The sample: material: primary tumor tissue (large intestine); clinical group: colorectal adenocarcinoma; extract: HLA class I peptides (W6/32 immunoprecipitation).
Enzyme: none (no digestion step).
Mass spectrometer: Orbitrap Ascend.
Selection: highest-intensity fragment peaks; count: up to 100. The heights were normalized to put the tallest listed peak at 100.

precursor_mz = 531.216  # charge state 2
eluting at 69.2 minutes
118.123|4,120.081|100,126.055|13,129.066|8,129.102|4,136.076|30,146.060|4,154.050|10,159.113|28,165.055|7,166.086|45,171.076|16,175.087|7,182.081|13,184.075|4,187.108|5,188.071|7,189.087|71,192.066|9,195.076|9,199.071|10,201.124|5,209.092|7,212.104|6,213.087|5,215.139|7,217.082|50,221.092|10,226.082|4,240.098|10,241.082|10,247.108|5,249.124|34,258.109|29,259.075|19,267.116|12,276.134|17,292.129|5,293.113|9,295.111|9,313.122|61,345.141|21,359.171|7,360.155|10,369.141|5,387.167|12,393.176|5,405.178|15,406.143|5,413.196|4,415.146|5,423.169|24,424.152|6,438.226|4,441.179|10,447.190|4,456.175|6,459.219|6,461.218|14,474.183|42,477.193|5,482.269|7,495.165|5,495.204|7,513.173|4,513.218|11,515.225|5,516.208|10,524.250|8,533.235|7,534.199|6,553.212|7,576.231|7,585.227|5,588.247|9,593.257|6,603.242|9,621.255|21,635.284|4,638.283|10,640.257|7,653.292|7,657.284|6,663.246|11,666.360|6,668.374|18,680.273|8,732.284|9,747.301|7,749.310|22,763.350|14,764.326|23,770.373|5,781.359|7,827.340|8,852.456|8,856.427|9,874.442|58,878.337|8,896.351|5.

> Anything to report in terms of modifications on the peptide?
Reportable modification: yes; oxidation on M7.

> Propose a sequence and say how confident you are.
SEQEFQM(ox)F
Probability correct: 0.99

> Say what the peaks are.
120.081 = immonium F | 189.087 = a2+ | 313.122 = y2+ | 217.082 = b2+ | 166.086 = y1+ | 474.183 = b4+ | 249.124 = y2-CH4SO+ | 423.169 = y3-H2O+ | 749.310 = b6+ | 621.255 = b5+ | 345.141 = b3+ | 405.178 = int. QEF | 387.167 = int. QEF-H2O | 199.071 = b2-H2O+ | 441.179 = y3+ | 603.242 = b5-H2O+ | 732.284 = b6-NH3+ | 588.247 = y4+ | 295.111 = y2-H2O+ | 878.337 = b7-H2O+ | 524.250 = y4-CH4SO+ | 827.340 = y6-H2O+ | 653.292 = y5-CH4SO+ | 533.235 = int. QEFQ | 424.152 = y3-NH3+ | 456.175 = b4-H2O+ | 593.257 = a5+ | 896.351 = b7+

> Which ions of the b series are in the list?
b2, b3, b4, b5, b6 and b7.